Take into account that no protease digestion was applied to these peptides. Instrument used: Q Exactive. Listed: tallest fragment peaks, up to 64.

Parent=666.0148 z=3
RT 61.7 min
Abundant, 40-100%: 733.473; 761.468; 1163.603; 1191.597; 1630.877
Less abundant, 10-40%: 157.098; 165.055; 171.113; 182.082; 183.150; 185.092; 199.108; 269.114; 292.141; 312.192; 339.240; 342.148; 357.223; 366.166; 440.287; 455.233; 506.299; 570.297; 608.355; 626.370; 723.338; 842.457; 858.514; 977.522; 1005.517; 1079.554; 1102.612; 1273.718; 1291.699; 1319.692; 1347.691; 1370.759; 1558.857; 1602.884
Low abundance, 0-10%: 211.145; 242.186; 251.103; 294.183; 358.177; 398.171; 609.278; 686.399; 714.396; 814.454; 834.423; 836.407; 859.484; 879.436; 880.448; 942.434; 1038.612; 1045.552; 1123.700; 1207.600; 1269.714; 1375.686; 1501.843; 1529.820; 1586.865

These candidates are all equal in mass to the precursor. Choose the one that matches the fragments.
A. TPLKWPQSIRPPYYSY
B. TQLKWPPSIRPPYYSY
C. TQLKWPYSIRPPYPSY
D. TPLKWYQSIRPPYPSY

D; TPLKWYQSIRPPYPSY. A count of matched b and y ions gives 6 for A, 2 for B, 9 for C and 13 for D.

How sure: 0.99
Peak identities:
171.11  a2
182.08  y1
199.11  b2
251.10  y2-H2O
269.11  y2
294.18  b3-H2O
312.19  b3
339.24  internal PLK
357.22  internal SIR
358.18  internal PPY
366.17  y3
440.29  b4
455.23  internal PPYP
608.36  b5-H2O
626.37  b5
723.34  y6
834.42  y13-NH3^2+
879.44  y7
1079.55  y9
1273.72  b10
1370.76  b11
1602.88  a13
1630.88  b13